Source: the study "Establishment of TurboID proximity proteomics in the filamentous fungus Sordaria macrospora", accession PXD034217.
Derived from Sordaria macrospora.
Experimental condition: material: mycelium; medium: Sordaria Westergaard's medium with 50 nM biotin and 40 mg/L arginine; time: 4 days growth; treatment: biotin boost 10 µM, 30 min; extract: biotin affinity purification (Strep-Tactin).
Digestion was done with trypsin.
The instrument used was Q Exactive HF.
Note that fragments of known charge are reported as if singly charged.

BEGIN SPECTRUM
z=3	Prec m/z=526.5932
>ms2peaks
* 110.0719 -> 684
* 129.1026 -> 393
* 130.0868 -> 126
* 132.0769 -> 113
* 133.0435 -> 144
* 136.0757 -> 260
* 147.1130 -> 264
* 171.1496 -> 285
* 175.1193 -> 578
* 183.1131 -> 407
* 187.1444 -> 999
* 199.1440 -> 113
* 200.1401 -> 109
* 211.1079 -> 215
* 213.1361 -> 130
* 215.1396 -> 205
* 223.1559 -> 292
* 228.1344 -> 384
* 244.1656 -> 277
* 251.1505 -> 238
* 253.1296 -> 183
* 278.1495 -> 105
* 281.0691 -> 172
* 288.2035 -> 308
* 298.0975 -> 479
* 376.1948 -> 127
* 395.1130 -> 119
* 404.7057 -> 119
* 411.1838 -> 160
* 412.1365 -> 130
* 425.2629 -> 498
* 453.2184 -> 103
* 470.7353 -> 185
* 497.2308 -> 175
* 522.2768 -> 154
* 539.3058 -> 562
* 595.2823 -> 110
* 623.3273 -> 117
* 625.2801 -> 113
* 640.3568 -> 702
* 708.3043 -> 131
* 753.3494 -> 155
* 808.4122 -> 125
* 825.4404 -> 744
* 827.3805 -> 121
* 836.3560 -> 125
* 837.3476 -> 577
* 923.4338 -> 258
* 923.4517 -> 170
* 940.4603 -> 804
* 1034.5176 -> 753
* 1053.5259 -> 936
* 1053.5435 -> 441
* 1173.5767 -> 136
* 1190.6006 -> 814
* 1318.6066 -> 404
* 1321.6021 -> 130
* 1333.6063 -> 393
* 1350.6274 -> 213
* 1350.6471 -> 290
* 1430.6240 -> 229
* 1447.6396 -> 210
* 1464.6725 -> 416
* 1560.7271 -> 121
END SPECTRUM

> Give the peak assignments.
y1	175.1193
y2	288.2035
y3	425.2629
y3++	213.1361
y4	539.3058
y5	640.3568
y7	825.4404
y8	940.4603
y8++	470.7353
y9	1053.5435
y10	1190.6006
y11	1350.6274
y12	1464.6725
b2	228.1344
y4-NH3	522.2768
y5-NH3	623.3273
y6-NH3++	376.1948
y7-NH3	808.4122
y7-NH3++	404.7057
y8-NH3	923.4338
y10-NH3	1173.5767
y11-NH3	1333.6063
y12-NH3	1447.6396
b2-NH3	211.1079
a2	200.1401
internal HI-CO	223.1559
internal HI	251.1505
internal C(+57.02)H	298.0975
internal C(+57.02)HI	411.1838
imm(H)	110.0719
imm(C(cam))	133.0435

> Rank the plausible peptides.
LNC(+57.02)HIDGQTNHLR, firm, 99%

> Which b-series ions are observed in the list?
b2.

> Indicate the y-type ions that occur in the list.
y1, y2, y3, y4, y5, y7, y8, y9, y10, y11 and y12.

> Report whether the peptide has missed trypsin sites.
Missed cleavages: none.